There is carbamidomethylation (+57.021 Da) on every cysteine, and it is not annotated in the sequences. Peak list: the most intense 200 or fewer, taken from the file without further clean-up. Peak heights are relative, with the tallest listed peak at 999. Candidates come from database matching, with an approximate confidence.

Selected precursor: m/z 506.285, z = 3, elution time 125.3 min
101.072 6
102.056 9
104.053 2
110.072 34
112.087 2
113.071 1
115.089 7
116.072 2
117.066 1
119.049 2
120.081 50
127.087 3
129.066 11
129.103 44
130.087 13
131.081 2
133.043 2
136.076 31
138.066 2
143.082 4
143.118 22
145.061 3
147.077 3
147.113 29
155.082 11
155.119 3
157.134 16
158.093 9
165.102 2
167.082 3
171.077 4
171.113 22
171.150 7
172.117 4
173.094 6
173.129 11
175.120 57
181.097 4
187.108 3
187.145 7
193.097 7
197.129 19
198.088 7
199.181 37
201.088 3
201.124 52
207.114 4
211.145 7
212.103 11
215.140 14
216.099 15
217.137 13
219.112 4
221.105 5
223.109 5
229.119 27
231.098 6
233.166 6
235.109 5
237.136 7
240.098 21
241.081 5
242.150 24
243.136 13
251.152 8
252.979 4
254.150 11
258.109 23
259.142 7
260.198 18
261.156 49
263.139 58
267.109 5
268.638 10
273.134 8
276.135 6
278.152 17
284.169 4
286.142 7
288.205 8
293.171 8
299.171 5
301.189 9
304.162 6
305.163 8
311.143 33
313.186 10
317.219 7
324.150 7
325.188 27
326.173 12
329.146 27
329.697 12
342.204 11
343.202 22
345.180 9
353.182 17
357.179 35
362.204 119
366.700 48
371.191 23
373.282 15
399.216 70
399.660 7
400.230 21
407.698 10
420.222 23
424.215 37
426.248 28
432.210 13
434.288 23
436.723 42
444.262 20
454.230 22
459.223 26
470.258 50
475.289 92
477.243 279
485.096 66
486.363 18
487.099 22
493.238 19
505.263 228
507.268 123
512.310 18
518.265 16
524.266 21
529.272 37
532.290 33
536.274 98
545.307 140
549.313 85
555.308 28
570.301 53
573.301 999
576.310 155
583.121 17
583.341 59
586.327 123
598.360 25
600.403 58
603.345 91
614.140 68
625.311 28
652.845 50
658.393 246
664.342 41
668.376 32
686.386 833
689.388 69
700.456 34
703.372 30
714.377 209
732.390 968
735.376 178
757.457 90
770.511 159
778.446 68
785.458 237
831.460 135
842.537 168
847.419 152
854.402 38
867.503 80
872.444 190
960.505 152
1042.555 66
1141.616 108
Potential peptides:
- SRVTEIVEQITNK - high
Mods: none
Calculated mass: 1515.8257 Da
Intensity explained: 54%
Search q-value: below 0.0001
Interpreted peaks: 147.113 -> y1, 261.156 -> y2, 131.081 -> y2²⁺, 362.204 -> y3, 475.289 -> y4, 603.345 -> y5, 732.390 -> y6, 366.700 -> y6²⁺, 831.460 -> y7, 444.262 -> b4, 573.301 -> b5, 686.386 -> b6, 785.458 -> b7, 1042.555 -> b9, 129.103 -> y1-H2O, 130.087 -> y1-NH3, 345.180 -> y3-NH3, 173.094 -> y3-NH3²⁺, 586.327 -> y5-NH3, 293.171 -> y5-H2O²⁺, 714.377 -> y6-H2O, 426.248 -> b4-H2O, 278.152 -> b5-H2O²⁺, 668.376 -> b6-H2O, 545.307 -> a5, 658.393 -> a6, 757.457 -> a7, 173.129 -> internal VT-CO, 187.145 -> internal IT-CO, 197.129 -> internal IT-H2O, 198.088 -> internal TN-H2O, 201.124 -> internal VT, 215.140 -> internal IT, 216.099 -> internal TN, 229.119 -> internal VE, 231.098 -> internal TE, 240.098 -> internal EQ-H2O, 242.150 -> internal QI, 243.136 -> internal EI, 258.109 -> internal EQ, 342.204 -> internal EIV, 353.182 -> internal EQI-H2O, 357.179 -> internal VEQ, 371.191 -> internal EQI, 101.072 -> Q immonium, 102.056 -> E immonium, 112.087 -> R-NH3 immonium

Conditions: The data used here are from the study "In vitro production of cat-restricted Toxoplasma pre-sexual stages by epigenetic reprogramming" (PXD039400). The study's record names Homo sapiens and Toxoplasma gondii RH. Sample conditions: strain: RH AP2XII-1 mAID / AP2XI-2 mAID; material: infected human foreskin fibroblast cells; genotype: AP2XII-1 and AP2XI-2 conditional double knockdown (auxin-inducible degron); treatment: indole-3-acetic acid (AP2 depletion); time: 48 h; medium: DMEM with 10% fetal bovine serum. The enzyme used for digestion was trypsin. Spectra were acquired on Q Exactive HF.